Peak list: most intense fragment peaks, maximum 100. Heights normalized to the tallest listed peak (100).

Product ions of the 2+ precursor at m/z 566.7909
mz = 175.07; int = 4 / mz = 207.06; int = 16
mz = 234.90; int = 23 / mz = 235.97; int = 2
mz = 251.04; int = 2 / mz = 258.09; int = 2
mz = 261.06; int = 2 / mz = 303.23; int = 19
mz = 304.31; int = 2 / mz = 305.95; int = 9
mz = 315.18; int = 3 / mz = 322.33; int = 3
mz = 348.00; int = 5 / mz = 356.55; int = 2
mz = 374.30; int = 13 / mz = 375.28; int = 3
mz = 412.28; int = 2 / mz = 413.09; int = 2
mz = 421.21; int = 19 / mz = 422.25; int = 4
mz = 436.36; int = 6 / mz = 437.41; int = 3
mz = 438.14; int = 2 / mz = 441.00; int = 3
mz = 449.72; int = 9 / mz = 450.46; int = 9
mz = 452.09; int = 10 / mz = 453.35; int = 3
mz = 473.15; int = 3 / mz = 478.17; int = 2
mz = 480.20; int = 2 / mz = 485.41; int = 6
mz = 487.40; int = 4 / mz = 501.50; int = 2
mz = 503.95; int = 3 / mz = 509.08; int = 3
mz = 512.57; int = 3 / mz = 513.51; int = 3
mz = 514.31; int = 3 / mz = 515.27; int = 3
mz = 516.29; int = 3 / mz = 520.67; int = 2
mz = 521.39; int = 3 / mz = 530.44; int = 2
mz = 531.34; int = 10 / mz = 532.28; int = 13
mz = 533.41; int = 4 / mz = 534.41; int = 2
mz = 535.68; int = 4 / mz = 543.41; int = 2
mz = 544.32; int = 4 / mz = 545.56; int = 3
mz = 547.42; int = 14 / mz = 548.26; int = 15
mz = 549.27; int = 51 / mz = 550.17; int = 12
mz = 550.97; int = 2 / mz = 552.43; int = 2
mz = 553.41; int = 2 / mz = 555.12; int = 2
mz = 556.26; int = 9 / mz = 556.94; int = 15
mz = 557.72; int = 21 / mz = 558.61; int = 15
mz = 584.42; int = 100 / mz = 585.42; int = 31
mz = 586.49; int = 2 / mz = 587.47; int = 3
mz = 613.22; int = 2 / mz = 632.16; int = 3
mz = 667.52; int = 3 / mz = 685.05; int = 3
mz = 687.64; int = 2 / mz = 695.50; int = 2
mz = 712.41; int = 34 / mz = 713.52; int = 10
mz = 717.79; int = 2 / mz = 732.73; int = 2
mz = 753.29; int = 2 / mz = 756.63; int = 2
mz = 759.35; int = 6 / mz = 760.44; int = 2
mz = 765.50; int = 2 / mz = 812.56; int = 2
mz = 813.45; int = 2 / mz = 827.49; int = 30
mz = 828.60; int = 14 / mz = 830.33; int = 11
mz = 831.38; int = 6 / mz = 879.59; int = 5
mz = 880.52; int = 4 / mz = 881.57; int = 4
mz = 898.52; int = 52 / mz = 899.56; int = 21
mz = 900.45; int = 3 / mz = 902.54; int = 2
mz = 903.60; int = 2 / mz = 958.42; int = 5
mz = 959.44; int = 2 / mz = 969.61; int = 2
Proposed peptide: YAADQPLAGAR
Confidence in the match: very high
Also possible: none found
Mods: none; Chemical formula: C49H77N15O16; Calculated mass: 1131.5673 Da; Share of listed intensity explained: 65%; Bond coverage: 9 of 10; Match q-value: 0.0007; Observed mass: 1131.567 Da
Peak annotations:
584.42 → y6
898.52 → y9
549.27 → b5
712.41 → y7
585.42 → y6 isotope
827.49 → y8
557.72 → p-H2O 2+
899.56 → y9 isotope
303.23 → y3
421.21 → b4
207.06 → a2
828.60 → y8 isotope
374.30 → y4
532.28 → b5-NH3
550.17 → b5 isotope
830.33 → b8
713.52 → y7 isotope
531.34 → b5-H2O
449.72 → y9 2+
759.35 → b7
831.38 → b8 isotope
958.42 → b10
487.40 → y5
175.07 → y1
422.25 → b4 isotope
533.41 → b5-NH3 isotope
375.28 → y4 isotope
969.61 → y10
760.44 → b7 isotope
959.44 → b10 isotope

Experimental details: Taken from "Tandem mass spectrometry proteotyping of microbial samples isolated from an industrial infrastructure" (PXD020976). Microbial isolates from water of two industrial radionuclide storage pools were cultured and identified by tandem mass spectrometry proteotyping (phylopeptidomics). Each isolate proteome was analysed to determine its taxonomy, with no experimental comparison between conditions. Proteolysis: trypsin. Analysis was carried out on LTQ Orbitrap. Expect fragment mass errors of up to 0.5 m/z.